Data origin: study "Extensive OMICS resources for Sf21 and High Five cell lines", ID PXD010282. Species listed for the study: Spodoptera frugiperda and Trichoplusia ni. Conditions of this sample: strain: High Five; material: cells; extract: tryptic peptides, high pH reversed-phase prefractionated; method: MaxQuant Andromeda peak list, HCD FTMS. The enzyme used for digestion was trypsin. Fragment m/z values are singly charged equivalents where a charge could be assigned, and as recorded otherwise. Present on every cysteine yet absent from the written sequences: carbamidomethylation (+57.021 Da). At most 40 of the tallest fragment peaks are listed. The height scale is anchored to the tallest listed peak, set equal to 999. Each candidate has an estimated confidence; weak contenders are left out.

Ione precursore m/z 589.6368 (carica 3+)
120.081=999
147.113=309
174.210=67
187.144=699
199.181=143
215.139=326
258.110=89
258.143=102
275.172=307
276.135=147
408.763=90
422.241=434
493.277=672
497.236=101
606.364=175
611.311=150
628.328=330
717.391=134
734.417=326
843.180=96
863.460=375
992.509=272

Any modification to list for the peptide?
No, nothing to report.

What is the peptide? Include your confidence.
TLLDNAFEEQIAFQK
ID confidence: high, 99%

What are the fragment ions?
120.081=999 imm F
147.113=309 y1+
174.210=67 none
187.144=699 a2+
199.181=143 none
215.139=326 b2+
258.110=89 internal EQ
258.143=102 y2-NH3+
275.172=307 y2+
276.135=147 internal FQ
408.763=90 none
422.241=434 y3+
493.277=672 y4+
497.236=101 none
606.364=175 y5+
611.311=150 b6-NH3+
628.328=330 b6+
717.391=134 y6-NH3+
734.417=326 y6+
843.180=96 none
863.460=375 y7+
992.509=272 y8+

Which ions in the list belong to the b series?
b2 and b6.